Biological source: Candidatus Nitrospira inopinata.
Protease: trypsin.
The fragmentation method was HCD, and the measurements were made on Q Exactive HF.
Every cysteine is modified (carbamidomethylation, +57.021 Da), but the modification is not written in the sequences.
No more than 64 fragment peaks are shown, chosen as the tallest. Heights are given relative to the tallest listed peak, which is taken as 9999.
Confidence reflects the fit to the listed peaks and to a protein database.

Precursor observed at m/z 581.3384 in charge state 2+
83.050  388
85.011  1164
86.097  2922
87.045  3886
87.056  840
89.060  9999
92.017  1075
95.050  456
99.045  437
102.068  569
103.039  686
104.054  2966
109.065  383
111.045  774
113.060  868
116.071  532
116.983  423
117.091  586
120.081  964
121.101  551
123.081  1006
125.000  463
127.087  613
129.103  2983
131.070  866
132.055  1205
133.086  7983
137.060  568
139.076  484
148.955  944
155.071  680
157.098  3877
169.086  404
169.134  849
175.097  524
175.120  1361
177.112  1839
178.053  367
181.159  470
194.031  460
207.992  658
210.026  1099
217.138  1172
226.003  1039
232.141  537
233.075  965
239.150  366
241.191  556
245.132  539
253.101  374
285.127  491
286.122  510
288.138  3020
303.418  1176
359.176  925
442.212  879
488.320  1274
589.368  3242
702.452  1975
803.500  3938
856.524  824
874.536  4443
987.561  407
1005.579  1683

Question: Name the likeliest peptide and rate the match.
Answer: (carb)-LMATITSILR, probability 0.85 or none of these, probability 0.15

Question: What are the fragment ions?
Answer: 175.12: y1; 488.32: y4; 589.37: y5; 702.45: y6; 803.50: y7; 874.54: y8; 1005.58: y9; 157.10: b1; 288.14: b2; 359.18: b3; 987.56: b9; 856.52: y8-18; 442.21: b4-18; 129.10: a1; 86.10: immonium L/I; 104.05: immonium M

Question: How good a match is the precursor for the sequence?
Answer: Expected m/z 581.3366; deviation +3.0 ppm.

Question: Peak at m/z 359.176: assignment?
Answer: At m/z 359.176: b3, corresponding to the first 3 residues (LMA), charge 1+.

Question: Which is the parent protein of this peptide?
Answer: Putative Type IV pilus assembly protein PilY1 (NITINOP_1157, A0A0S4KUQ9), residues 627 to 636.

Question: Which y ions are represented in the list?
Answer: y1, y4, y5, y6, y7, y8 and y9.